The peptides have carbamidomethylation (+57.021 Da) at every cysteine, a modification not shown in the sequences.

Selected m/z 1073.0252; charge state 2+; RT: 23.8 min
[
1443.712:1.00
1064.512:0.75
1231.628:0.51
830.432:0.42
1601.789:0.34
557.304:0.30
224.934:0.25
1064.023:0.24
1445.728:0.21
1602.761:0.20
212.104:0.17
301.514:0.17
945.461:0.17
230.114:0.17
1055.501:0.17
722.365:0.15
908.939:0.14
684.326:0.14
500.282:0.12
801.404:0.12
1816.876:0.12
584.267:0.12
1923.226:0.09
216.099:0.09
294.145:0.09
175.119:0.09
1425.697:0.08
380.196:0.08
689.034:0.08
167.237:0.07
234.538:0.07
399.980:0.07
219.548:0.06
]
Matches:
1) QTVSQGTPDGTKDSSVGPVER (very high)
Chemical formula: C87H145N27O36
Calculated monoisotopic mass: 2144.0346 Da
Precursor mass error: +0.6 ppm
Neutral mass: 2144.036 Da
Residues whose order the peaks leave open: Q1-T2, S4-Q5, G6-T7, P8-D9, G10-K12, S14-V16, P18-E20
Peak assignments:
ion	m/z
y1	175.12
b2-H2O	212.10
internal-SQ	216.10
b2	230.11
y4	500.28
y5	557.30
b6-NH3	584.27
b7-H2O	684.33
y14^2	722.37
y16^2	801.40
y8	830.43
y18^2	908.94
y9	945.46
parent-H2O^2	1064.02
parent-NH3^2	1064.51
y12	1231.63
y14-H2O	1425.70
y14	1443.71
y16	1601.79
y18	1816.88

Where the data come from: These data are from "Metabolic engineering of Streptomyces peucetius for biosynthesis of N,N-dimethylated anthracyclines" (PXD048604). The sample was obtained from Streptomyces peucetius subsp. caesius. The protease here was trypsin. Tandem mass spectra were obtained on Q Exactive HF by means of HCD fragmentation.